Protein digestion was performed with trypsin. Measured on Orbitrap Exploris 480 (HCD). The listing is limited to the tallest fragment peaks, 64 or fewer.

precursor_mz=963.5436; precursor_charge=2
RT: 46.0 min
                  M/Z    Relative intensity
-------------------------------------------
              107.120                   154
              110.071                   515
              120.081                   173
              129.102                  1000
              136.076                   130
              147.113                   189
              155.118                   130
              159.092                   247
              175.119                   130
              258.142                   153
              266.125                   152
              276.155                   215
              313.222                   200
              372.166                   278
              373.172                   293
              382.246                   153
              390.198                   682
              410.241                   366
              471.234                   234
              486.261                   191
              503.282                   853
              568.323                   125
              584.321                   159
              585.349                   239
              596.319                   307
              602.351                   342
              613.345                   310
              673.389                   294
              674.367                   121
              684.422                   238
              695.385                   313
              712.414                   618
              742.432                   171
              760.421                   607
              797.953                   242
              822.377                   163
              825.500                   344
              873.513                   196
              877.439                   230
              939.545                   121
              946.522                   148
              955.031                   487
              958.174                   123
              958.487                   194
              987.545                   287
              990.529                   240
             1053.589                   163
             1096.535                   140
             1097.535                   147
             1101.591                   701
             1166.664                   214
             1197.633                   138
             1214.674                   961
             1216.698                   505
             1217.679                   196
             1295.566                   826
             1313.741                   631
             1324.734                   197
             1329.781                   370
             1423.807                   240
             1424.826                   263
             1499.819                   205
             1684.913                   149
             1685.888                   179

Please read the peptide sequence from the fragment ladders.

Neutral mass 1925.073 Da (precursor m/z 963.5436, 2+).

The y series is read from the C-terminus and starts from water plus a proton (19.018):
y1 147.113: +128.095 = K
y2 276.155: +129.042 = E
y3 390.198: +114.043 = N
y4 503.282: +113.084 = L/I
y5 602.351: +99.069 = V
y6 673.389: +71.038 = A
y7 760.421: +87.032 = S
y8 873.513: +113.092 = L/I
y9 987.545: +114.032 = N
y10 1101.591: +114.046 = N
y11 1214.674: +113.083 = L/I
y12 1313.741: +99.067 = V
y13 1499.819: +186.078 = W
y15 1684.913: +185.094 = a gap that fits A + N, or G + Q (order open)
Subtracting the last y ion from MH+: 241.17 = a gap that fits K + L/I (order open)

b ions read from the N-terminal end; the starting point is a proton (1.007):
b 313.222: +312.215 = possibly R + R
b 613.345: +300.123 = a gap that fits H + Y, or N + W (order open)
b 712.414: +99.069 = V
b 825.500: +113.086 = L/I
b 939.545: +114.045 = N
b 1053.589: +114.044 = N
b 1166.664: +113.075 = L/I
b 1324.734: +158.070 = a gap that fits A + S, or G + T (order open)
b 1423.807: +99.073 = V

b 313.222 plus y 1684.913 differs from the neutral mass plus two protons by 71.05 = A
b 313.222 plus y 1499.819 differs from the neutral mass plus two protons by 114.05 = N

The steps fix [gap 241.17]ANWVLNNLSAVLNEK, where a mass stands for residues that they leave open. Mass does not tell L from I, so L stands for either.

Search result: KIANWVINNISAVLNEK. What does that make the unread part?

The gap of 241.17 is KI, calculated 241.179.
The whole peptide comes to 1925.073 Da, against 1925.073 measured.

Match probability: 0.99
Marked peaks:
| m/z | ion |
|---|---|
| 129.102 | y1-18 |
| 147.113 | y1 |
| 159.092 | imm. W |
| 258.142 | y2-18 |
| 276.155 | y2 |
| 313.222 | b3 |
| 372.166 | int ANW |
| 373.172 | y3-17 |
| 390.198 | y3 |
| 410.241 | b4-17 |
| 471.234 | int ANWV |
| 486.261 | y4-17 |
| 503.282 | y4 |
| 585.349 | a5 |
| 596.319 | b5-17 |
| 602.351 | y5 |
| 613.345 | b5 |
| 673.389 | y6 |
| 684.422 | a6 |
| 695.385 | b6-17 |
| 712.414 | b6 |
| 760.421 | y7 |
| 825.500 | b7 |
| 873.513 | y8 |
| 939.545 | b8 |
| 955.031 | p-17^2 |
| 987.545 | y9 |
| 1053.589 | b9 |
| 1101.591 | y10 |
| 1166.664 | b10 |
| 1214.674 | y11 |
| 1313.741 | y12 |
| 1324.734 | b12 |
| 1423.807 | b13 |
| 1499.819 | y13 |
| 1684.913 | y15 |